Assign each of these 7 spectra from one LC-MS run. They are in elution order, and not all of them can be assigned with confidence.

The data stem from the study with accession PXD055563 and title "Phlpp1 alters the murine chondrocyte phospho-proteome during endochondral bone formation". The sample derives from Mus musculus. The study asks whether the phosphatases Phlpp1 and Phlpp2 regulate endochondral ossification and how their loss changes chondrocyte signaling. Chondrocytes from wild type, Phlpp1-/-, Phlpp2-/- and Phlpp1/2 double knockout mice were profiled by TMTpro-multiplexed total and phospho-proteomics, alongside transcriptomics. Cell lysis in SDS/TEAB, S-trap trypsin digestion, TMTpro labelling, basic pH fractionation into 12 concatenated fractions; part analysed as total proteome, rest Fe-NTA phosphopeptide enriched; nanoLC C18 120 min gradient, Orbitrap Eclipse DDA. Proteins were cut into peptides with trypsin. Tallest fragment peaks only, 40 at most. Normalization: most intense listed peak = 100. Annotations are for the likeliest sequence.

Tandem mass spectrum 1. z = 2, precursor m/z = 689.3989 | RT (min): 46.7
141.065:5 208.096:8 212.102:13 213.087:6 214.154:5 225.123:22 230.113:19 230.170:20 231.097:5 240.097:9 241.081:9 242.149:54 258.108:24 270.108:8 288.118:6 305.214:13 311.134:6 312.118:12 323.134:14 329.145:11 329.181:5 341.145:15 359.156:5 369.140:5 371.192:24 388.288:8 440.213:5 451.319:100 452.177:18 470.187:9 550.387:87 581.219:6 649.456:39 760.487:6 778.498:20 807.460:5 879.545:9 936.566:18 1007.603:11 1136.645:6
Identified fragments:
mz,ion
451.319,y1
550.387,y2
242.149,b2
649.456,y3
371.192,b3
258.108,internal-QE
225.123,b2-NH3
778.498,y4
230.113,internal-AGT
936.566,y6
212.102,internal-AGT-H2O
305.214,tag ion
329.145,internal-QEA
1007.603,y7
879.545,y5
240.097,internal-QE-H2O
270.108,internal-GTE-H2O
1136.645,y8
760.487,y4-H2O
213.087,internal-TE-H2O
288.118,internal-GTE
311.134,internal-QEA-H2O
359.156,internal-EAGT
231.097,internal-TE
214.154,a2
Possible identities:
1. IQEAGTEVVK(tmtpro) 99%
Backbone bonds with an ion: 8 of 9; Taxon: Mus musculus

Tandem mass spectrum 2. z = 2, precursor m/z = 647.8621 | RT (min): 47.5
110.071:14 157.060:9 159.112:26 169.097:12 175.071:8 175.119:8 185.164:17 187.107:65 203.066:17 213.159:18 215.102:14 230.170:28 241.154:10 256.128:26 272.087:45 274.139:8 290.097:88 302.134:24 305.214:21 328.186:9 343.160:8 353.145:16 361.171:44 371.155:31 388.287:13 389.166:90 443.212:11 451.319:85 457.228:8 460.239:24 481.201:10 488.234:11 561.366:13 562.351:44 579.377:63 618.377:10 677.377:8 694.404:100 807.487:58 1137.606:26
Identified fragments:
mz,ion
694.404,y3
389.166,b4
290.097,internal-SSD
451.319,y1
187.107,b2
579.377,y2
807.487,y4
272.087,internal-SSD-H2O
562.351,y2-NH3
361.171,a4
371.155,b4-H2O
159.112,a2
256.128,b3-H2O
302.134,internal-SDV
460.239,a5
305.214,tag ion
213.159,internal-VI
203.066,internal-SD
185.164,internal-VI-CO
215.102,internal-DV
561.366,y2-H2O
169.097,b2-H2O
443.212,internal-DVID
488.234,b5
328.186,internal-DVI
157.060,internal-SS-H2O
274.139,b3
677.377,y3-NH3
175.071,internal-SS
Possible identities:
1. VSSDVIDQK(tmtpro) 99%
Backbone bonds with an ion: 7 of 8; Taxon: Mus musculus

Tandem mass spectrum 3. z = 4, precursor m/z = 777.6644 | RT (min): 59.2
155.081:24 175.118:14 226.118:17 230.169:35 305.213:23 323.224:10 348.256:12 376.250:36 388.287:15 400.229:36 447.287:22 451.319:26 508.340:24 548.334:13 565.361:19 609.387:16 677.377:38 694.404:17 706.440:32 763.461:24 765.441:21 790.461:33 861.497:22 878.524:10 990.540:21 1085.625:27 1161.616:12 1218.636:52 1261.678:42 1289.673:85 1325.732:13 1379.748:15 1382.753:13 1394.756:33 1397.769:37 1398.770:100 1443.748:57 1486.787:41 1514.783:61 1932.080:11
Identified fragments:
mz,ion
1289.673,b11
1514.783,b14
1443.748,b13
1218.636,b10
1261.678,a11
1486.787,a14
706.440,y4
1085.625,y9
451.319,y1
763.461,y5
508.340,y2
305.213,tag ion
226.118,internal-GAP
609.387,y3
1161.616,b9
Possible identities:
1. (tmtpro)-GDRGETGALGAPGAP(ox)GPPGSPGPAGPTGK(tmtpro) 20%
2. (tmtpro)-GDRGETGALGAPGAPGPP(ox)GSPGPAGPTGK(tmtpro) 20%
Positional isomers that this scan does not fully resolve.

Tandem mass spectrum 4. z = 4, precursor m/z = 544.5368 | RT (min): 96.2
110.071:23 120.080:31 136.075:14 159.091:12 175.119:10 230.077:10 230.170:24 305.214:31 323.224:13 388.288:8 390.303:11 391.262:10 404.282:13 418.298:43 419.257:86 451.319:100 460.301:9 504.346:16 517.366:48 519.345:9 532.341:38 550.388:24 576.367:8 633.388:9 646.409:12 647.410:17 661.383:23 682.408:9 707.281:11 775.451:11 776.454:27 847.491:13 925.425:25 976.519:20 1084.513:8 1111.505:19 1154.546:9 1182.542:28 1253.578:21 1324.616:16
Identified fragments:
mz,ion
451.319,y1
419.257,b1
532.341,b2
305.214,tag ion
1182.542,b7
925.425,b5
550.388,y2
661.383,b3
1253.578,b8
1111.505,b6
504.346,a2
1324.616,b9
159.091,Imm-W
391.262,a1
633.388,a3
1154.546,a7
Possible identities:
1. (tmtpro)-NLEPEWAAAATEVK(tmtpro) plus a calcium ion in place of two protons (+37.947 Da), site not determined 90%
Taxon: Mus musculus

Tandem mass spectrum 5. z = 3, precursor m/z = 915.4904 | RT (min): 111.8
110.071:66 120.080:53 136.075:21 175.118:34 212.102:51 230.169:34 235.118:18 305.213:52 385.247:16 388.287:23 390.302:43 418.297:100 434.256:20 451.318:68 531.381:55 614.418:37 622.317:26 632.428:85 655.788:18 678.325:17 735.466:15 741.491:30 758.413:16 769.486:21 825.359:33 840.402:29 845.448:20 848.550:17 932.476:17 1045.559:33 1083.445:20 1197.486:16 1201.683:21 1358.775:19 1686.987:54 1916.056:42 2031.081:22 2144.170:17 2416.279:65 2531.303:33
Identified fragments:
mz,ion
451.318,y1
305.213,tag ion
825.359,b4
1083.445,b6
434.256,b1
678.325,b3
848.550,y5
1197.486,b7
735.466,y4
Possible identities:
1. (tmtpro)-EDEM(ox)EENLTQVGSILGNLK(tmtpro) as its M+1 isotope 90%
Backbone bonds with an ion: 8 of 18; Taxon: Mus musculus

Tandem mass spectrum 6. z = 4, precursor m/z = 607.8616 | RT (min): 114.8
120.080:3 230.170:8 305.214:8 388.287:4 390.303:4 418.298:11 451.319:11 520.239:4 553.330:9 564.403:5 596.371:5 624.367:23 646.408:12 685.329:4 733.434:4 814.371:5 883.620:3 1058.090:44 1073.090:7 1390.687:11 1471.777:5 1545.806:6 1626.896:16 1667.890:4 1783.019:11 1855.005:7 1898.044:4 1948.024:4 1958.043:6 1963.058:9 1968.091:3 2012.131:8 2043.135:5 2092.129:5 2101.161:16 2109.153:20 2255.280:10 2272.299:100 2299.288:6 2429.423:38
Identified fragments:
mz,ion
646.408,b3
451.319,y1
1783.019,y10
418.298,b1
305.214,tag ion
1545.806,b11
390.303,a1
733.434,b4
1898.044,y11
883.620,y2
120.080,Imm-F
Possible identities:
1. (tmtpro)-IIDSLFNTVTDK(tmtpro)K(tmtpro), carrying a sodium ion in place of a proton (+21.982 Da) at an undetermined site 40%

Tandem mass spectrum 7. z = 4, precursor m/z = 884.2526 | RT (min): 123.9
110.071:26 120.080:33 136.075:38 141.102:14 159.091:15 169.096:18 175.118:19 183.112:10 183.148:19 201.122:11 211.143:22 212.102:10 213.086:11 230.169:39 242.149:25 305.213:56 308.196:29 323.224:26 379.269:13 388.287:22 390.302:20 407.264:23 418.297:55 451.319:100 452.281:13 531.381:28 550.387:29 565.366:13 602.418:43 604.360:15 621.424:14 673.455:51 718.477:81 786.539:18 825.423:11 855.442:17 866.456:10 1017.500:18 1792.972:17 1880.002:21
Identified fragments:
mz,ion
451.319,y1
718.477,y4
305.213,tag ion
418.297,b1
673.455,b4
602.418,b3
550.387,y2
308.196,internal-LPP
531.381,b2
407.264,internal-PPLV
211.143,internal-LP
1880.002,b15
390.302,a1
183.148,internal-LP-CO
786.539,b5
169.096,internal-PA
1792.972,b14
141.102,internal-PA-CO
621.424,y3
201.122,internal-LS
183.112,internal-LS-H2O
Possible identities:
1. (tmtpro)-LIAALSTPSQQVQESVASC(cam)LPPLVPAVK(tmtpro) plus a sodium ion in place of a proton (+21.982 Da), site not determined 40%